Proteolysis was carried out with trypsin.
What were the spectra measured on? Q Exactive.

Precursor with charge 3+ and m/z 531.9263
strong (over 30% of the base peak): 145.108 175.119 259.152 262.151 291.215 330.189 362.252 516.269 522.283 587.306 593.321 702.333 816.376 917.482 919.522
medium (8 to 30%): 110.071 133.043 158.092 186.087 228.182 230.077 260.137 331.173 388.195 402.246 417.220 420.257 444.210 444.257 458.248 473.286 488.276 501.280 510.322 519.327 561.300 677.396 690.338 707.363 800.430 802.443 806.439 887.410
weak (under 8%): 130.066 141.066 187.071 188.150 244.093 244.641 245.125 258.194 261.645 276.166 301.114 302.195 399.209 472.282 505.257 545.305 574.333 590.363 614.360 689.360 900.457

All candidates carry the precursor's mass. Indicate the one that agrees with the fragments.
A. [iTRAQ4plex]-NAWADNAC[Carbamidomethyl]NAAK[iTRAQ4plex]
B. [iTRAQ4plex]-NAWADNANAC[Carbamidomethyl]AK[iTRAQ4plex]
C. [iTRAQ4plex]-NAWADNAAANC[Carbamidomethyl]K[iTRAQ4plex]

It is B, [iTRAQ4plex]-NAWADNANAC[Carbamidomethyl]AK[iTRAQ4plex]. Count the b and y ions that match: 10 for A, 13 for B and 9 for C.

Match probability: 99%
Marked peaks:
m/z 133.04: imm. C(cam)
m/z 145.11: intact tag
m/z 158.09: internal-NA-CO
m/z 186.09: internal-NA
m/z 187.07: internal-AD
m/z 230.08: internal-DN
m/z 259.15: b1
m/z 261.65: y3 2+
m/z 291.22: y1
m/z 301.11: internal-ADN
m/z 302.20: a2
m/z 330.19: b2
m/z 362.25: y2
m/z 488.28: a3
m/z 505.26: y3-NH3
m/z 516.27: b3
m/z 522.28: y3
m/z 587.31: b4
m/z 593.32: y4
m/z 690.34: y5-NH3
m/z 702.33: b5
m/z 707.36: y5
m/z 816.38: b6
m/z 887.41: b7